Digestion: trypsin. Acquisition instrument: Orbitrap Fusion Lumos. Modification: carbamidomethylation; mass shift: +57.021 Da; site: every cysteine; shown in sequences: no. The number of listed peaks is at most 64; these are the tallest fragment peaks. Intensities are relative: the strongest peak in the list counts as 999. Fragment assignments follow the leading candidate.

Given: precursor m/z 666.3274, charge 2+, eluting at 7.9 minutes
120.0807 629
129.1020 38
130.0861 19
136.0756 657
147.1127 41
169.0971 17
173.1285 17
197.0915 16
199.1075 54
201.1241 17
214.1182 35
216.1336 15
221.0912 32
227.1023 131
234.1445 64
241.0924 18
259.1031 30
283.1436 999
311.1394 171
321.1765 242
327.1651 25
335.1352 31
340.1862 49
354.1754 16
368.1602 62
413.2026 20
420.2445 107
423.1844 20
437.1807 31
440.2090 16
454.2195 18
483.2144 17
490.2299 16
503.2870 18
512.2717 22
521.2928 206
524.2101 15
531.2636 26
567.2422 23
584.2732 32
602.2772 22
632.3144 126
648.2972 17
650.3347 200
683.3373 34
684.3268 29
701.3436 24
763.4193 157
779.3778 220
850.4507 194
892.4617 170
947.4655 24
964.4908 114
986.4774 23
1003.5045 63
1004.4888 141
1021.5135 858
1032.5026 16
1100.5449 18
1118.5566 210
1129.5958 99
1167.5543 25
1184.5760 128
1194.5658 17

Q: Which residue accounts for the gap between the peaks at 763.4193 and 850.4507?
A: The observed gap, 87.0314, agrees with the residue mass of serine (S), 87.0320.

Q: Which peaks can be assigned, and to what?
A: 147.11 [y1 +K], 234.14 [y2 +S], 321.18 [y3 +S], 420.24 [y4 +V], 521.29 [y5 +T], 650.33 [y6 +E], 763.42 [y7 +L], 850.45 [y8 +S], 964.49 [y9 +N], 1021.51 [y10 +G], 1184.58 [y11 +Y], 311.14 [b2 +FY], 368.16 [b3 +G], 129.10 [y1-H2O], 130.09 [y1-NH3], 216.13 [y2-H2O], 503.29 [y5-H2O], 947.47 [y9-NH3], 1003.50 [y10-H2O], 1004.49 [y10-NH3], 584.27 [y11-NH3(2+)], 283.14 [a2], 173.13 [internal SL-CO], 201.12 [internal SL], 221.09 [internal YG], 241.09 [internal GNS-H2O], 259.10 [internal GNS], 335.14 [internal YGN], 120.08 [imm. F], 136.08 [imm. Y]

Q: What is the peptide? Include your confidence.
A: FYGNSLETVSSK
Probability correct: 99%
Likely co-fragmented peptide: VNPEIFTNNQR, charge 2, m/z 666.34; its peaks: 214.12 [b2], 531.26 [y4], 632.31 [y5], 779.38 [y6], 892.46 [y7], 1118.56 [y9]